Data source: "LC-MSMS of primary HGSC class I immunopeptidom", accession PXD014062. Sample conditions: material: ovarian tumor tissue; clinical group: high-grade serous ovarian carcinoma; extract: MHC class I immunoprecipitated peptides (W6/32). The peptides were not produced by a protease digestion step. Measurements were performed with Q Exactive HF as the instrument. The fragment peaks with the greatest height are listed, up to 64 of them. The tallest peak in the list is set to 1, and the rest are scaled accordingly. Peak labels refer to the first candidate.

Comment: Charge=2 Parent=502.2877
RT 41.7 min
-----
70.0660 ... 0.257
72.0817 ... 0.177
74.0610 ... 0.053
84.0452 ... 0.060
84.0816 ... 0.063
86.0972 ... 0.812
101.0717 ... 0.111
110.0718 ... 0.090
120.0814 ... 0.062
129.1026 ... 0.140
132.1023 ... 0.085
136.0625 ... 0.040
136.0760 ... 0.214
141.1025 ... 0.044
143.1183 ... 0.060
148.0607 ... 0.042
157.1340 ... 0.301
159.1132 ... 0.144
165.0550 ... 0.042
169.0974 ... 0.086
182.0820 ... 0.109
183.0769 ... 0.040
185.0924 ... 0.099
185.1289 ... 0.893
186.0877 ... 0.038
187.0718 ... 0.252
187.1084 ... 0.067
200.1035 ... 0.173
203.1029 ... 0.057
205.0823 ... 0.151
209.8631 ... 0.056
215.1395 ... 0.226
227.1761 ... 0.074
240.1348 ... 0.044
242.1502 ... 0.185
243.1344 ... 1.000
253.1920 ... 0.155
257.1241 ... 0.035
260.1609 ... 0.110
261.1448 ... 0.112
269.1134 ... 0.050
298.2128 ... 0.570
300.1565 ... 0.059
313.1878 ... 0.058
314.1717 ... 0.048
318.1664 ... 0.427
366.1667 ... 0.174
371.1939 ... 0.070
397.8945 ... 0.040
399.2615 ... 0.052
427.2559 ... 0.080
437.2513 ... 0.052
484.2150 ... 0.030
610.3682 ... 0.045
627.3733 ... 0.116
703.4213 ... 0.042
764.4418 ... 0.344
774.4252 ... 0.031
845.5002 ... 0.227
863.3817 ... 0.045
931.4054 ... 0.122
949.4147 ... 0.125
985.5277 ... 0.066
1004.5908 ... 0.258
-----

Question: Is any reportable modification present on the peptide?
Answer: Modifications to report: none.

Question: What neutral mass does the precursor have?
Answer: Applying (m/z − 1.00728) × 2 yields 1002.561 Da.

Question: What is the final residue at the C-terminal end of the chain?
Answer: Leucine or isoleucine, symbol L/I.

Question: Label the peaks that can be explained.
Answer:
132.1023 → y1 +L
260.1609 → y2 +Q
610.3682 → y5 +PPR
764.4418 → y7 +PG
169.0974 → b2 +AP
240.1348 → b3 +A
242.1502 → y2-H2O
243.1344 → y2-NH3
141.1025 → a2
70.0660 → immonium P
84.0452 → immonium Q-NH3
86.0972 → immonium L/I
101.0717 → immonium Q

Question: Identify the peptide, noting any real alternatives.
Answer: APAPGPPRQL 98%